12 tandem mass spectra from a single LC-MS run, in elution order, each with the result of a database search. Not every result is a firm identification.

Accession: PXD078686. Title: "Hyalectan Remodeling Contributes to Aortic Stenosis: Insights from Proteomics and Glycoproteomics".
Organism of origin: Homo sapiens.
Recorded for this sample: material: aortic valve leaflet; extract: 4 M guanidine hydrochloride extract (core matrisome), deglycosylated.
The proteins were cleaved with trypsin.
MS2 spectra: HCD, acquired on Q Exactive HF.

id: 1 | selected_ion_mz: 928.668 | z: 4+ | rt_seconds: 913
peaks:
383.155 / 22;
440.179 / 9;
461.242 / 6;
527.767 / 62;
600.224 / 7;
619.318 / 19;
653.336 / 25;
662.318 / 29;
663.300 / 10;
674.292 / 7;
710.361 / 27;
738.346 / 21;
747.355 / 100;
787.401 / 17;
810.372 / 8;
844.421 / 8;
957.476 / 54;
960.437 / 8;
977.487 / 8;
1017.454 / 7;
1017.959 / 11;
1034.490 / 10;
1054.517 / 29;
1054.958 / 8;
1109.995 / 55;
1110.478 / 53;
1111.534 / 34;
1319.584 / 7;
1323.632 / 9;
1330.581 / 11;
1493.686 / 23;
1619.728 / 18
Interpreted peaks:
383.155 → internal P(ox)GPD
440.179 → internal P(ox)GPDG
461.242 → y4
527.767 → y11^2
600.224 → internal P(ox)GEDGQ
619.318 → y6
653.336 → b7
662.318 → y14^2
710.361 → b8
738.346 → y16-H2O^2
747.355 → y16^2
787.401 → y8
810.372 → b18^2
844.421 → y9
957.476 → y10
960.437 → b11-NH3
977.487 → b11
1017.454 → b22^2
1017.959 → b22^2 iso1
1034.490 → b12
1054.517 → y11
1109.995 → b24^2
1111.534 → y12
1319.584 → b15
1323.632 → y14
1330.581 → y28-H2O^2
1493.686 → y16
1619.728 → b18
Candidate sequences: {"VGDRGPAGPP(ox)GGP(ox)GDKGDP(ox)GEDGQP(ox)GPDGPP(ox)GPAGTTGQR": 0.35}

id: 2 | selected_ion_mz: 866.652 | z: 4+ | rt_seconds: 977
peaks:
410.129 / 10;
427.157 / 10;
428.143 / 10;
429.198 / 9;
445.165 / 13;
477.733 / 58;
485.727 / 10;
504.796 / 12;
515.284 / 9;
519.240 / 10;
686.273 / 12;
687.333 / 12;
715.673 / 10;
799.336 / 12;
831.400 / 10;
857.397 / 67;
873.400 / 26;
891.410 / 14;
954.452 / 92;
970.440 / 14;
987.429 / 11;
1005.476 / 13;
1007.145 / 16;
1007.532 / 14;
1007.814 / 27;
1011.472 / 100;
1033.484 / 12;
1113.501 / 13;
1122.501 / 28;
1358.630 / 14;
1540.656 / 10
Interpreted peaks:
427.157 → b5-H2O
428.143 → b5-NH3
429.198 → y9^2
445.165 → b5
477.733 → y10^2
519.240 → y5
686.273 → b8
687.333 → y7
799.336 → b9
857.397 → y9
954.452 → y10
1007.145 → y33^3
1011.472 → y11
1113.501 → b25^2
1122.501 → y12-NH3
Candidate sequences: {"GNSGEP(ox)GAP(ox)GSKGDTGAKGEP(ox)GP(ox)VGVQGPP(ox)GPAGEEGK": 0.35}

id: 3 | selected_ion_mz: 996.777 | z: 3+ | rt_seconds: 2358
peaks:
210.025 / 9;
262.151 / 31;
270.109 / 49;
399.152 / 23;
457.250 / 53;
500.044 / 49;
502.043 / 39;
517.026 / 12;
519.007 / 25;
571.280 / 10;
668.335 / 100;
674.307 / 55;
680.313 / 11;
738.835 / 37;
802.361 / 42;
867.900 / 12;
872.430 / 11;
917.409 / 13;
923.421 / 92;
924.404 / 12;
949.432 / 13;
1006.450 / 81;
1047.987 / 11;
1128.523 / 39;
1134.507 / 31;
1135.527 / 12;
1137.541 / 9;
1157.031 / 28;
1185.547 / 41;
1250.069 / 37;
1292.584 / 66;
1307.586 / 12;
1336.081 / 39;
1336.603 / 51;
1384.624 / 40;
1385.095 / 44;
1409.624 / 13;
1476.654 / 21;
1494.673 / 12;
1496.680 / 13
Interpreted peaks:
270.109 → internal PGD
399.152 → internal PGDE
457.250 → y4
674.307 → y6
802.361 → y7
949.432 → y8
1006.450 → y9
1134.507 → y10
1157.031 → b24^2
1292.584 → y12
Candidate sequences: {"GYPGDEGGPGERGPPGVN(deam)GTQGFQGC(cam)PGQR via the M+2 peak": 0.60}

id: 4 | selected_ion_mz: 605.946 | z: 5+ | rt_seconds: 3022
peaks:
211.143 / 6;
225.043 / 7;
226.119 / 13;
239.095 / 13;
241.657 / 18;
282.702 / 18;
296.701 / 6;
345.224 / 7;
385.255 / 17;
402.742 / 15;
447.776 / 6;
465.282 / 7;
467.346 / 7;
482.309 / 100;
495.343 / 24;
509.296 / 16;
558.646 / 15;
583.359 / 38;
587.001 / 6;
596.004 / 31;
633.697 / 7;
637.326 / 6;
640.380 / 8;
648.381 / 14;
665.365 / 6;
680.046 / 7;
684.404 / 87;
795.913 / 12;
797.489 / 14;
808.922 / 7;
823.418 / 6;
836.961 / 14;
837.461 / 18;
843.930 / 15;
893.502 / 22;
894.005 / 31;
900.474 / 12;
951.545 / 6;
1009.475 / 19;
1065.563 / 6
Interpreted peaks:
211.143 → internal PL
241.657 → y4^2
296.701 → b5^2
345.224 → b6^2
385.255 → y3
402.742 → b7^2
447.776 → y8^2
465.282 → y4-NH3
467.346 → a4
482.309 → y4
495.343 → b4
509.296 → b9^2
583.359 → y5
596.004 → b18^3
633.697 → b19^3
684.404 → y6
797.489 → y7
836.961 → b17^2
837.461 → b17^2 iso1
893.502 → b18^2
894.005 → b18^2 iso1
Candidate sequences: {"RKPLPPN(deam)NVTGKPGSAGIISSGPITTPPLR via the M+2 peak": 0.80, "RKPLPPNN(deam)VTGKPGSAGIISSGPITTPPLR via the M+2 peak": 0.10}
Protein's organism: Homo sapiens

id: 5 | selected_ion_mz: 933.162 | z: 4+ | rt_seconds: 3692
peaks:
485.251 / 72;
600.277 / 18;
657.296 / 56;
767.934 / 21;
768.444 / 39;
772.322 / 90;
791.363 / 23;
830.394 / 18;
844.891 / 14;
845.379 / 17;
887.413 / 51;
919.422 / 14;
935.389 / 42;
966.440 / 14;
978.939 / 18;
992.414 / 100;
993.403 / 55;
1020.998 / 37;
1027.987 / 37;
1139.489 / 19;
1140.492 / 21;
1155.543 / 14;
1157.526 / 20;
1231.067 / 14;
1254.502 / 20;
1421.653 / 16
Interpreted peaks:
485.251 → y3
600.277 → y4
657.296 → y5
772.322 → y6
830.394 → b9
844.891 → b19^2
887.413 → b10
935.389 → y7
992.414 → y8
1027.987 → b23^2
1139.489 → y9
1140.492 → y9 iso1
1254.502 → y10
1421.653 → b16
Candidate sequences: {"GPQGHQGPAGPP(ox)GPP(ox)GP(ox)PGP(ox)PGVSGGGYDFGYDGDFYR": 0.10, "GPQGHQGPAGP(ox)P(ox)GPPGPP(ox)GP(ox)PGVSGGGYDFGYDGDFYR": 0.10, "GPQGHQGPAGP(ox)P(ox)GPPGP(ox)PGPP(ox)GVSGGGYDFGYDGDFYR": 0.10}

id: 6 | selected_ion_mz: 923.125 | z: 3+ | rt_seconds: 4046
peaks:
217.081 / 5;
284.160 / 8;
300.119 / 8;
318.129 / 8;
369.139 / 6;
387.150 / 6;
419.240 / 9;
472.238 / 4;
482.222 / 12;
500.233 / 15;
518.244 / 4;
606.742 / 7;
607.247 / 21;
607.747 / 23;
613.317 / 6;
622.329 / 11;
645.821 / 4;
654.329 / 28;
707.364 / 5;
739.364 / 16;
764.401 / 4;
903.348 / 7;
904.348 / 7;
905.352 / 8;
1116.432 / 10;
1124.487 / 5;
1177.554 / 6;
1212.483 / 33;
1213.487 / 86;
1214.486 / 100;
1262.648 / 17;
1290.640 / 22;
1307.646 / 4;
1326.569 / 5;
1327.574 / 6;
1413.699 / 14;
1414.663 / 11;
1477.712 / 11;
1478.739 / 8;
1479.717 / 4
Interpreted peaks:
419.240 → y3
622.329 → y11-CH4SO^2
645.821 → b14^2
654.329 → y11^2
707.364 → y13-CH4SO^2
739.364 → y13^2
764.401 → b8
1177.554 → b13
1262.648 → a14
1290.640 → b14
1307.646 → y11
1477.712 → y13
Candidate sequences: {"GPP(ox)GRP(ox)GLP(ox)GADGLP(ox)GPP(ox)GTM(ox)LM(ox)LPFR": 0.15, "GPP(ox)GRP(ox)GLP(ox)GADGLP(ox)GP(ox)P(ox)GTMLM(ox)LPFR": 0.10, "GPP(ox)GRP(ox)GLP(ox)GADGLP(ox)GP(ox)P(ox)GTM(ox)LMLPFR": 0.05}

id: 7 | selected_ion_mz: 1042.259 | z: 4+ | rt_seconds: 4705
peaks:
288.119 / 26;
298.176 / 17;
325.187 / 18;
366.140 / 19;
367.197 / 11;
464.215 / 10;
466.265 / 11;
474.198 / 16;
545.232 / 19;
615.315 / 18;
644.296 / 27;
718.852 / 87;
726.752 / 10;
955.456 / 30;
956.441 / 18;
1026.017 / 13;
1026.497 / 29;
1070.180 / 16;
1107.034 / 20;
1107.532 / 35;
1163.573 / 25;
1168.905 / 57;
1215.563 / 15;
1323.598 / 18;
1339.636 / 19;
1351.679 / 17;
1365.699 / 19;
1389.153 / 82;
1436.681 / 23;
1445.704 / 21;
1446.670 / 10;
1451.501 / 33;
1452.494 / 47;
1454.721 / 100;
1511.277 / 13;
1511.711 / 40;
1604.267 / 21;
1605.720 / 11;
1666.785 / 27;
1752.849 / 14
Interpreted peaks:
288.119 → internal TAD
298.176 → internal PTV
325.187 → b4-H2O
615.315 → internal PTVSVM
644.296 → b7-H2O
718.852 → y13-H2O^2
955.456 → y8
1339.636 → y24^2
1436.681 → y13-H2O
1445.704 → b28-H2O^2
1454.721 → y13
1666.785 → y15
Candidate sequences: {"AVTADGFPTVSVMLPLHSEQN(deam)KSSPDPTSTLSNTVSYER via the M+2 peak": 0.35, "AVTADGFPTVSVMLPLHSEQNKSSPDPTSTLSNTVSYER via the M+3 peak": 0.15, "AVTADGFPTVSVMLPLHSEQ(deam)NKSSPDPTSTLSNTVSYER via the M+2 peak": 0.10}

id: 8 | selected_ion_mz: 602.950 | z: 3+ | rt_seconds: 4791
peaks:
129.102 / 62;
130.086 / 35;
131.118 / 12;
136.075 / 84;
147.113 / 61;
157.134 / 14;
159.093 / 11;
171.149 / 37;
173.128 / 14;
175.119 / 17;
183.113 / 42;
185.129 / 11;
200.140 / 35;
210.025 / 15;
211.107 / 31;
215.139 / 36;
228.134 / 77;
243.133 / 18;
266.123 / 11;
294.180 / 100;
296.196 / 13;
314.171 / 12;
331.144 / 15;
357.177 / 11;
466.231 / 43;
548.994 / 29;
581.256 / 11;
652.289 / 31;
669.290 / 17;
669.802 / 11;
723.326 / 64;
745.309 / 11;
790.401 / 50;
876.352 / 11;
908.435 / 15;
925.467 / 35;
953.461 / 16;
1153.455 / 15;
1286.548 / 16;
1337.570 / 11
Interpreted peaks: -
Candidate sequences: none found

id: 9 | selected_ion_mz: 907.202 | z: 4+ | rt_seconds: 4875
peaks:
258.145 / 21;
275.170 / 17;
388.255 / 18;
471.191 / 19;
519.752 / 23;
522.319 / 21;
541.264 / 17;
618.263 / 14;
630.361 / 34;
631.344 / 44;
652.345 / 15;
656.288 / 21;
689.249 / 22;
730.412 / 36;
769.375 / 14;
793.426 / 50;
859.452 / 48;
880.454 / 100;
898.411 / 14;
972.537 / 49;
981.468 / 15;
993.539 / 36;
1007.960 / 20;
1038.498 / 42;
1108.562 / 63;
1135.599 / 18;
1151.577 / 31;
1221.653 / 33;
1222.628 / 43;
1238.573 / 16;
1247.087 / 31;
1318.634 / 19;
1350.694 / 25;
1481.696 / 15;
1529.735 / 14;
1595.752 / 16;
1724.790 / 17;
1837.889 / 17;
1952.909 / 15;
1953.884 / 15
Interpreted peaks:
258.145 → y2-NH3
275.170 → y2
388.255 → y3
519.752 → b10^2
630.361 → y5
652.345 → b6
793.426 → y6
880.454 → y7
981.468 → b9
993.539 → y8
1038.498 → b10
1108.562 → y9
1151.577 → b11
1221.653 → y10
1222.628 → b12
1350.694 → y11
Candidate sequences: {"LSHNSLTNNGLASN(deam)TFNSSSLLELDLSYNQLQK via the M+2 peak": 0.40, "LSHNSLTNNGLASNTFN(deam)SSSLLELDLSYNQLQK via the M+2 peak": 0.40, "LSHNSLTNNGLASNTFNSSSLLELDLSYNQLQK via the M+3 peak": 0.10}
Protein's organism: Homo sapiens

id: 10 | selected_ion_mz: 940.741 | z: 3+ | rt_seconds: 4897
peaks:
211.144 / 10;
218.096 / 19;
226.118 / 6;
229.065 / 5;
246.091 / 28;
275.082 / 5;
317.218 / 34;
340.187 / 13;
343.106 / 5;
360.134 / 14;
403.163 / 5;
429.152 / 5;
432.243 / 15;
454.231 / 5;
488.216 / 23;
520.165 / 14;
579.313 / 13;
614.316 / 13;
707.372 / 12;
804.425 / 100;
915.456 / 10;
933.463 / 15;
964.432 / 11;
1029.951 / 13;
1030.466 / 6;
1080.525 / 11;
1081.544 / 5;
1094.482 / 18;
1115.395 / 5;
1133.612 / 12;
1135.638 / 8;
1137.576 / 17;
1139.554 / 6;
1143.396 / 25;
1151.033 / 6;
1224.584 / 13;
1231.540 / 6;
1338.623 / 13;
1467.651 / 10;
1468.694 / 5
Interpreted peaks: -
Candidate sequences: not identified

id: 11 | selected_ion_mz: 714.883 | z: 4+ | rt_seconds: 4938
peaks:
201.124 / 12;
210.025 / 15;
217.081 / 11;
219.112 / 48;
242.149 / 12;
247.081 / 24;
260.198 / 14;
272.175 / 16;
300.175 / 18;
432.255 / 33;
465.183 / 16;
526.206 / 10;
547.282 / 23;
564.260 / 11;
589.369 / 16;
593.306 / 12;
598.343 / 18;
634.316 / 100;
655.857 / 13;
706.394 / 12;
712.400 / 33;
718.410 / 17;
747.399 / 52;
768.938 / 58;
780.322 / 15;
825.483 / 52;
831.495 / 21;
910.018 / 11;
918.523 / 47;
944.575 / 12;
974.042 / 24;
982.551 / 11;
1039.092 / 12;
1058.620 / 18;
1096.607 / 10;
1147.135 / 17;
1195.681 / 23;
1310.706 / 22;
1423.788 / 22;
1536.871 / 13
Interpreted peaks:
201.124 → internal VT
217.081 → internal TD
219.112 → b2
242.149 → internal LQ
260.198 → y2
589.369 → y5
598.343 → y10^2
655.857 → y11^2
712.400 → y12^2
718.410 → y6
768.938 → y13^2
825.483 → y14^2
831.495 → y7
910.018 → y15-NH3^2
918.523 → y15^2
944.575 → y8
974.042 → y16-NH3^2
982.551 → y16^2
1039.092 → y17^2
1058.620 → y9
1096.607 → y18^2
1147.135 → y19^2
1195.681 → y10
1310.706 → y11
1423.788 → y12
1536.871 → y13
Candidate sequences: {"AFEN(deam)VTDLQWLILDHNLLENSKIK via the M+2 peak": 0.65, "AFENVTDLQWLILDHNLLENSKIK via the M+3 peak": 0.20}
Protein's organism: Homo sapiens

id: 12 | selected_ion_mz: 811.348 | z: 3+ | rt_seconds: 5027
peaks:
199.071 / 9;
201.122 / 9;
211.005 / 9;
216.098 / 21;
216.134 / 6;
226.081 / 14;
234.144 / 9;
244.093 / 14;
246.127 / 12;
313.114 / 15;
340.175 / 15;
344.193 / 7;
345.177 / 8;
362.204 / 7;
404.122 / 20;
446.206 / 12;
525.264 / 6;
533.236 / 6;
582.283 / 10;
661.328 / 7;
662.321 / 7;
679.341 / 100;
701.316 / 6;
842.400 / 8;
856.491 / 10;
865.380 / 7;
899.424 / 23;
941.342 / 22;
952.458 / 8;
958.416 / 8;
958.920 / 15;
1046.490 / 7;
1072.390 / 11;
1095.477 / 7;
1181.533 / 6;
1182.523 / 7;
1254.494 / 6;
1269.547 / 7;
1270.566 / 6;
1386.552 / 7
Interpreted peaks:
201.122 → internal LS
216.098 → a2
216.134 → y2-H2O
226.081 → b2-H2O
234.144 → y2
244.093 → b2
340.175 → y6^2
344.193 → y3-H2O
345.177 → y3-NH3
362.204 → y3
404.122 → b3
446.206 → internal MLSN
525.264 → y4
533.236 → internal PGYQS
582.283 → y5
661.328 → y6-H2O
662.321 → y6-NH3
679.341 → y6
842.400 → y7
865.380 → y15^2
899.424 → y8
941.342 → b7
958.416 → y16^2
958.920 → y16^2 iso1
1046.490 → y9
1072.390 → b8
1254.494 → b10-H2O
1386.552 → b11
Candidate sequences: {"NEC(cam)LWTDMLSNFGYPGYQSK and a sodium ion in place of a proton (+21.982 Da), position not fixed by the fragments": 0.90}
Protein's organism: Homo sapiens